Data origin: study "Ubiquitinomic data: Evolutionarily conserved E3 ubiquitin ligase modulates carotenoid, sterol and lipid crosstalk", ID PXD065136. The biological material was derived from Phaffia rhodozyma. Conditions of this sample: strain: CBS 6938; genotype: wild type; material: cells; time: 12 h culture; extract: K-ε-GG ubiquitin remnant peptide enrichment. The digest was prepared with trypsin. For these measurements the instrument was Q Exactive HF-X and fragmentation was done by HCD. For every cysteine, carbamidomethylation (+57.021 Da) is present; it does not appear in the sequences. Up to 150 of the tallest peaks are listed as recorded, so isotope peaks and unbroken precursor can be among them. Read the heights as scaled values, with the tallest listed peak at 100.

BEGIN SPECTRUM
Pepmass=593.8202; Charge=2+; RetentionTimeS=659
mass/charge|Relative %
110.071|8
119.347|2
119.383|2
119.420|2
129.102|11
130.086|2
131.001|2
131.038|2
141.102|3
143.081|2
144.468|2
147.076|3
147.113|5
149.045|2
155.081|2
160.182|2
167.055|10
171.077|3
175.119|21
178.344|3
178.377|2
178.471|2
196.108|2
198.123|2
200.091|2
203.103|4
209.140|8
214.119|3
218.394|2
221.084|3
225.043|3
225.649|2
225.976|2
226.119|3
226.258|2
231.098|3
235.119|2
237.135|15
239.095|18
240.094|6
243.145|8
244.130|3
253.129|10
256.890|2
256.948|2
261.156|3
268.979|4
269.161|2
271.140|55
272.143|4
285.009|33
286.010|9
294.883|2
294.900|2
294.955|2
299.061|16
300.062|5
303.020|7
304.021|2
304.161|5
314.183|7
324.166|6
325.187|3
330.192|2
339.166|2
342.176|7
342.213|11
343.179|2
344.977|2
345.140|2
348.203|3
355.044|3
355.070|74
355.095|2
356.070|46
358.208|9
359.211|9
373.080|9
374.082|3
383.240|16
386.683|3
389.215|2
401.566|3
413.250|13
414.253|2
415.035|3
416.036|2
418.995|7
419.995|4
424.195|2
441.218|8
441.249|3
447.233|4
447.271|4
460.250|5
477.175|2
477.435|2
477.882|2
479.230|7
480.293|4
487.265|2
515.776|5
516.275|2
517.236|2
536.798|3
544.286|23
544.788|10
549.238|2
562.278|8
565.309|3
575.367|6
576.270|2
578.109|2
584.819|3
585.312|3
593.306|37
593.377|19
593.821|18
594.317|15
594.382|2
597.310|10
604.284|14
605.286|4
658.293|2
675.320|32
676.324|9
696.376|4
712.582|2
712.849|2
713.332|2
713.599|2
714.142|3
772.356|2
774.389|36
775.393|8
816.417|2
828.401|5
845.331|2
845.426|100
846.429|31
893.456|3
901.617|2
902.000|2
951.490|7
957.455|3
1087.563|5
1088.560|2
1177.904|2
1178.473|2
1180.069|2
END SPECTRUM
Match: VK(gg)AVAYHER (near certain, 99%)
Modified residues: a diglycine remnant of ubiquitin on K2
Molecular formula: C52H83N17O15
Calculated mass: 1185.6255 Da
Precursor error: +0.3 ppm
Matched intensity: 34%
Cleavages seen: 8 of 8
Protein: Ribosomal protein L13A (rpL13A, Q9C1U7)
Protein's organism: Phaffia rhodozyma
Matched peaks:
* 845.426 = y7
* 774.389 = y6
* 675.320 = y5
* 846.429 = y7+i
* 544.286 = y8^2
* 175.119 = y1
* 593.821 = parent^2
* 604.284 = y4
* 413.250 = b3
* 342.213 = b2
* 544.788 = y8^2+i
* 676.324 = y5+i
* 775.393 = y6+i
* 110.071 = imm. H
* 441.218 = y3
* 1087.563 = y8
* 304.161 = y2
* 828.401 = y7-17
* 605.286 = y4+i
* 584.819 = parent-18^2
* 325.187 = b2-17
* 585.312 = parent-17^2
* 414.253 = b3+i
* 1088.560 = y8+i
* 424.195 = y3-17
* 658.293 = y5-17